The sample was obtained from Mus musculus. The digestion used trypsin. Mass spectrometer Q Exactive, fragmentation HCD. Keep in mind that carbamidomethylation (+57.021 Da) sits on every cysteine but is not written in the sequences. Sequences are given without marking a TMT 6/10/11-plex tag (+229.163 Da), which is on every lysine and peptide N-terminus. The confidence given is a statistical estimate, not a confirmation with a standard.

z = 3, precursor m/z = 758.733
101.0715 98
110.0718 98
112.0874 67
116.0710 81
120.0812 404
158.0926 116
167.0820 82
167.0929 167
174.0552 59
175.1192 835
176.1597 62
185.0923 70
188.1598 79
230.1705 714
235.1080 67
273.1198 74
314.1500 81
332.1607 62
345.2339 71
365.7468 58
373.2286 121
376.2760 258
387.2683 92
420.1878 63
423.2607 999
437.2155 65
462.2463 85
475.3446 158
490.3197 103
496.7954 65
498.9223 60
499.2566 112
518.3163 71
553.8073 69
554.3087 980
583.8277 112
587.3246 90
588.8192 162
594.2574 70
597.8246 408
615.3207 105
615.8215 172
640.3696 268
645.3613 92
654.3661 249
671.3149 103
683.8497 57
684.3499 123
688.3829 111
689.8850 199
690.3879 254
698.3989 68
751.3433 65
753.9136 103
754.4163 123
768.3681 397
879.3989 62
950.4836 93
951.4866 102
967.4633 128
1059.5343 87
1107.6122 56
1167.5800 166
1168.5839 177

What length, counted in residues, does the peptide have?
15 residues in total.

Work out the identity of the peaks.
y1 +R (175.1192), y3 +FD (437.2155), y5 +SF (671.3149), y6 +P (768.3681), y8 +AQ (967.4633), y10 +SL (1167.5800), y14++ (951.4866), b1 +E[+14.0157] (373.2286), b2++ +K (365.7468), b3++ +D (423.2607), b4++ +F (496.7954), b5 +D (1107.6122), b5++ (554.3087), b6++ +S (597.8246), b7++ +L (654.3661), b8++ +A (689.8850), b9++ +Q (753.9136), y1-NH3 (158.0926), y2-NH3 (273.1198), y3-NH3 (420.1878), y6-NH3 (751.3433), y7-NH3 (879.3989), b6-H2O++ (588.8192), b7-H2O++ (645.3613), a1 (345.2339), int. PS-H2O (167.0820), int. PS (185.0923), int. SF (235.1080), int. PSF-H2O (314.1500), int. PSF (332.1607), int. PSFFD (594.2574), Q immonium (101.0715), R-NH3 immonium (112.0874), F immonium (120.0812), intact tag (230.1705), b8++ iso1 (690.3879), b9++ iso1 (754.4163), y10 iso1 (1168.5839)

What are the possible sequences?
E[+14.0157]KDFDSLAQPSFFDR (90%)

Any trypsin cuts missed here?
Yes; the enzyme missed 1, after K2.

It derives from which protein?
Collagen alpha-2(VI) chain (Col6a2, Q02788), residues 1014 to 1028.

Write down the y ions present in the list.
y1, y3, y5, y6, y8, y10 and y14.

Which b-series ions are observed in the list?
b1, b2, b3, b4, b5, b6, b7, b8 and b9.